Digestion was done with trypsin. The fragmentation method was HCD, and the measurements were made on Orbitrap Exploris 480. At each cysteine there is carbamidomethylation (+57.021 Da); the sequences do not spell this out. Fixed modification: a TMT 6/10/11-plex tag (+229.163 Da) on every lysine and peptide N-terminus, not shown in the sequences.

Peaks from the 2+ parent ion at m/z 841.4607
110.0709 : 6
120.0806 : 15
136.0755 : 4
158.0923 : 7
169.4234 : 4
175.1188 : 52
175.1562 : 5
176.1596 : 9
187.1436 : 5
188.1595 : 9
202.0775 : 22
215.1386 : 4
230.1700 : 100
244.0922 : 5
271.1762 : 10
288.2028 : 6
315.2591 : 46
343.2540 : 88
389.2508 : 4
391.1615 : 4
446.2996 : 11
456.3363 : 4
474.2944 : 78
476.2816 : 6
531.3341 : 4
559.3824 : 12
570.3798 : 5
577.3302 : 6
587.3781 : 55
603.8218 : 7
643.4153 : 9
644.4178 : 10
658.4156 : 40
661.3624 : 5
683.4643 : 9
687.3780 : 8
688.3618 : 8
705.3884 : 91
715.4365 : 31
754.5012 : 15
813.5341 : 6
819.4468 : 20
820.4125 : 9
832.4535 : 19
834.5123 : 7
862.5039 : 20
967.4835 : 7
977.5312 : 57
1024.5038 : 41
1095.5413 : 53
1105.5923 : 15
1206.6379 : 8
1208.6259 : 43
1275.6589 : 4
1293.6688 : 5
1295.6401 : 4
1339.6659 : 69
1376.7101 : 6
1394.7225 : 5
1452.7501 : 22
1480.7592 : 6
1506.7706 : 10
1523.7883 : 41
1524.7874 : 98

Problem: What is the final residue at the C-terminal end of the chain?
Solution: That is arginine (R).

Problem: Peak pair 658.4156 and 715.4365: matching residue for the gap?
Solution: The gap is 57.0209, which matches glycine (G), residue mass 57.0215.

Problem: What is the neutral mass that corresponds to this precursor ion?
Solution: Mass (neutral) 1680.907 Da, computed as (m/z − 1.00728) × 2.

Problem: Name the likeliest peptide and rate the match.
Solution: LMLAGFDQTSTLR (confident)

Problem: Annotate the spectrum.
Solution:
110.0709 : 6 unknown
120.0806 : 15 immonium F
136.0755 : 4 unknown
158.0923 : 7 y1-NH3
169.4234 : 4 unknown
175.1188 : 52 y1
175.1562 : 5 unknown
176.1596 : 9 unknown
187.1436 : 5 TL-CO internal
188.1595 : 9 unknown
202.0775 : 22 unknown
215.1386 : 4 TL internal
230.1700 : 100 whole tag
244.0922 : 5 DQ internal
271.1762 : 10 y2-NH3
288.2028 : 6 y2
315.2591 : 46 a1
343.2540 : 88 b1
389.2508 : 4 y3
391.1615 : 4 FDQ internal
446.2996 : 11 a2
456.3363 : 4 unknown
474.2944 : 78 b2
476.2816 : 6 y4
531.3341 : 4 unknown
559.3824 : 12 a3
570.3798 : 5 unknown
577.3302 : 6 y5
587.3781 : 55 b3
603.8218 : 7 unknown
643.4153 : 9 unknown
644.4178 : 10 unknown
658.4156 : 40 b4
661.3624 : 5 unknown
683.4643 : 9 unknown
687.3780 : 8 y6-H2O
688.3618 : 8 y6-NH3
705.3884 : 91 y6
715.4365 : 31 b5
754.5012 : 15 unknown
813.5341 : 6 unknown
819.4468 : 20 unknown
820.4125 : 9 y7
832.4535 : 19 precursor-H2O^2
834.5123 : 7 a6
862.5039 : 20 b6
967.4835 : 7 y8
977.5312 : 57 b7
1024.5038 : 41 y9
1095.5413 : 53 y10
1105.5923 : 15 b8
1206.6379 : 8 b9
1208.6259 : 43 y11
1275.6589 : 4 b10-H2O
1293.6688 : 5 b10
1295.6401 : 4 unknown
1339.6659 : 69 y12
1376.7101 : 6 b11-H2O
1394.7225 : 5 b11
1452.7501 : 22 unknown
1480.7592 : 6 unknown
1506.7706 : 10 unknown
1523.7883 : 41 unknown
1524.7874 : 98 unknown

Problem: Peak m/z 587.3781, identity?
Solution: m/z 587.3781 is b3: the first 3 residues (LML), charge 1+.

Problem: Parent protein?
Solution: Cell surface protein SprA (sprA, A0A411DU86, Chryseobacterium indologenes), residues 1191 to 1203.

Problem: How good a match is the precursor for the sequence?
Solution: Error in ppm: -0.2 (calculated m/z 841.4609).

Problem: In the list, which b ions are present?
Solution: b1, b2, b3, b4, b5, b6, b7, b8, b9, b10 and b11.